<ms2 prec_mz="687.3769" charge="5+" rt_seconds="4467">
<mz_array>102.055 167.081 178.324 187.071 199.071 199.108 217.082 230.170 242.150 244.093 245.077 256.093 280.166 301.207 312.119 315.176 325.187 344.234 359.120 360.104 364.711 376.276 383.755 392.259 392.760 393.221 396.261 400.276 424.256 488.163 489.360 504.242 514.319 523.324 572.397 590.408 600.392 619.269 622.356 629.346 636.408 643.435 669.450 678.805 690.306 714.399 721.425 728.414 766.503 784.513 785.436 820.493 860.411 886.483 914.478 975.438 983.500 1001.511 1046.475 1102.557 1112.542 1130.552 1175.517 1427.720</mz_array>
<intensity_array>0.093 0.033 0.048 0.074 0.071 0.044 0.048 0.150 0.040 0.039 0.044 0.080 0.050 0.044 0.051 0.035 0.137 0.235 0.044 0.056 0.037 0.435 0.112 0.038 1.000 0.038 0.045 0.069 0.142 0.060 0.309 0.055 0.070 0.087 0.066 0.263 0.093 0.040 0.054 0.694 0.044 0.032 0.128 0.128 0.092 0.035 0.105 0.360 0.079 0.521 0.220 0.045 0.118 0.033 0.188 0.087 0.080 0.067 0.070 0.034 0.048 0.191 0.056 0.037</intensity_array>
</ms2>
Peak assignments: y1 +K[TMT6plex] = 376.28, y2 +I = 489.36, y3 +T = 590.41, y4(2+) +P = 344.23, y5 +P = 784.51, y5(2+) = 392.76, b1 +[TMT6plex]-A = 301.21, b2 +V = 400.28, b3 +N = 514.32, b4 +D = 629.35, b5 +V = 728.41, b6 +G = 785.44, b7 +E = 914.48, b8 +S = 1001.51, b9 +E = 1130.55, b12 +PSL = 1427.72, y3-H2O = 572.40, y4-H2O = 669.45, y5-H2O = 766.50, y5-H2O(2+) = 383.76, b8-H2O = 983.50, b9-H2O = 1112.54, a7 = 886.48, a9 = 1102.56, int GE = 187.07, int ES-H2O = 199.07, int PT = 199.11, int ES = 217.08, int IQ = 242.15, int QD = 244.09, int DE = 245.08, int PLN = 325.19, int QDD = 359.12, int DDE = 360.10, int PLNV = 424.26, int QDDE = 488.16, int PLNVV = 523.32, int PSLPLN = 622.36, int PLNVVI = 636.41, imm. E = 102.06, cleaved tag = 230.17
Putative IDs:
1. [TMT6plex]-AVNDVGESEPSLPLNVVIQDDEVPPTIK[TMT6plex]: 0.99
Modifications: a TMT 6/10/11-plex tag on the N-terminus and a TMT 6/10/11-plex tag on K28; Formula: C146[13C]8H252N34[15N]2O51; Monoisotopic mass: 3431.8441 Da; Precursor error: +1.2 ppm; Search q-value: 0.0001; From protein: Titin (Ttn, A2ASS6); Measured neutral mass: 3431.848 Da

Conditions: This one is from Mus musculus. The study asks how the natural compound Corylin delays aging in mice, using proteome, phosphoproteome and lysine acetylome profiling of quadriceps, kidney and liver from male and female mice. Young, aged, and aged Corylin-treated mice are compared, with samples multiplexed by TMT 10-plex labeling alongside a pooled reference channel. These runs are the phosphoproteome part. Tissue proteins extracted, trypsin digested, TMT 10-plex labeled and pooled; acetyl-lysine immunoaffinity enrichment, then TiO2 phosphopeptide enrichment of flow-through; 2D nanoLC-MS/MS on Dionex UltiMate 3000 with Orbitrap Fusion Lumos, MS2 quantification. The sample: strain: C57BL/6J; material: quadriceps muscle; extract: TiO2 phosphopeptide enrichment (acetyl-lysine flow-through); sex: male; mixed groups: young, aged, aged + Corylin, pooled reference. Digestion of the proteins employed trypsin. Measurements were performed with Orbitrap Fusion Lumos as the instrument.